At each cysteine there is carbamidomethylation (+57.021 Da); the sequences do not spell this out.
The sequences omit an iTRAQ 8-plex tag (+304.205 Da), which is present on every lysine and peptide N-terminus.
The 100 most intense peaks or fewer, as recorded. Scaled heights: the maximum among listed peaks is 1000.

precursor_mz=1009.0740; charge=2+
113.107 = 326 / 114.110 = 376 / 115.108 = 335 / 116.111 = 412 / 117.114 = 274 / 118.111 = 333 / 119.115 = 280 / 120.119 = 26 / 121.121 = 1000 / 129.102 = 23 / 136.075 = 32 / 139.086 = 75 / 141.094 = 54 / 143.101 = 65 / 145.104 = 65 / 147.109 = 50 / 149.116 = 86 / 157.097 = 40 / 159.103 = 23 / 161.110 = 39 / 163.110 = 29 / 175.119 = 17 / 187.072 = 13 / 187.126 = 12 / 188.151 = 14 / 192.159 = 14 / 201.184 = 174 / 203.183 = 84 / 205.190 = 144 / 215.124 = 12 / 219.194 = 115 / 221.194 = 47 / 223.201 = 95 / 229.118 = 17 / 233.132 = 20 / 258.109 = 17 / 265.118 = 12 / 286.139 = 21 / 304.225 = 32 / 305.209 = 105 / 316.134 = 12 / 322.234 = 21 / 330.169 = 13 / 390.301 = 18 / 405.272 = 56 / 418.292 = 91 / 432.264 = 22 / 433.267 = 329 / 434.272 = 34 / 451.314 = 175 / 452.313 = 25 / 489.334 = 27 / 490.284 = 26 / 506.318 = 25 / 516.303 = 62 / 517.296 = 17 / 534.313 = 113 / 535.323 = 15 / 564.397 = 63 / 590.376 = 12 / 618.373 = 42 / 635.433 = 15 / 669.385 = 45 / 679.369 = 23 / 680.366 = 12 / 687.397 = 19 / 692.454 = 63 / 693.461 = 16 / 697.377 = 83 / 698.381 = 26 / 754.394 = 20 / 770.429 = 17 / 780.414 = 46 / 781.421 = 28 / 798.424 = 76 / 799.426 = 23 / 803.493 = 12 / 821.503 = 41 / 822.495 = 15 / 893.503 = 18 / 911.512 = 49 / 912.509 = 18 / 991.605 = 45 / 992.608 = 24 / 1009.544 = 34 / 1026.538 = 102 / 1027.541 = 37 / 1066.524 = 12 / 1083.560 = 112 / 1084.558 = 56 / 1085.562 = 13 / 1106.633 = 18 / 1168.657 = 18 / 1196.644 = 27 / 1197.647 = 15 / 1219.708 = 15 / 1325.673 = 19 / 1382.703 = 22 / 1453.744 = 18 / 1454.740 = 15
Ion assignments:
m/z 451.314: y1 +K
m/z 564.397: y2 +L
m/z 635.433: y3 +A
m/z 692.454: y4 +G
m/z 821.503: y5 +E
m/z 991.605: y7 +GI
m/z 1106.633: y8 +D
m/z 1219.708: y9 +L
m/z 433.267: b1 +Q
m/z 534.313: b2 +T
m/z 697.377: b3 +Y
m/z 798.424: b4 +T
m/z 911.512: b5 +L
m/z 1026.538: b6 +D
m/z 1083.560: b7 +G
m/z 1196.644: b8 +I
m/z 1325.673: b9 +E
m/z 1382.703: b10 +G
m/z 1453.744: b11 +A
m/z 803.493: y5-18
m/z 516.303: b2-18
m/z 517.296: b2-17
m/z 679.369: b3-18
m/z 780.414: b4-18
m/z 893.503: b5-18
m/z 1066.524: b7-17
m/z 405.272: a1
m/z 506.318: a2
m/z 669.385: a3
m/z 770.429: a4
m/z 187.072: internal EG
m/z 229.118: internal LD
m/z 258.109: internal EGA
m/z 265.118: internal TY
m/z 286.139: internal LDG
m/z 136.075: immonium Y
m/z 305.209: cleaved tag
m/z 113.107: reporter
m/z 114.110: reporter
m/z 115.108: reporter
m/z 116.111: reporter
m/z 117.114: reporter
m/z 118.111: reporter
m/z 119.115: reporter
m/z 120.119: reporter
m/z 121.121: reporter
m/z 434.272: b1 iso1
m/z 452.313: y1 iso1
m/z 680.366: b3-18 iso1
m/z 693.461: y4 iso1
m/z 698.381: b3 iso1
m/z 781.421: b4-18 iso1
m/z 799.426: b4 iso1
m/z 912.509: b5 iso1
m/z 992.608: y7 iso1
m/z 1027.541: b6 iso1
m/z 1084.558: b7 iso1
m/z 1085.562: b7 iso2
m/z 1197.647: b8 iso1
m/z 1454.740: b11 iso1
Match: QTYTLDGIEGALK
Estimated confidence: confident
Mods: only the fixed ones
Chemical formula: C76[13C]14H149N21[15N]2O28
Calculated monoisotopic mass: 2016.1353 Da
Precursor error: -0.9 ppm
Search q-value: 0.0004
Residues the ladder does not order: none

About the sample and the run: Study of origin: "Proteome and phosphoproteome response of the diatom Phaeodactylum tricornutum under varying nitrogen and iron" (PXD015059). The sample was obtained from Phaeodactylum tricornutum. Sample details: material: cells. Proteins were digested with trypsin. The peptides were measured on LTQ Orbitrap Velos.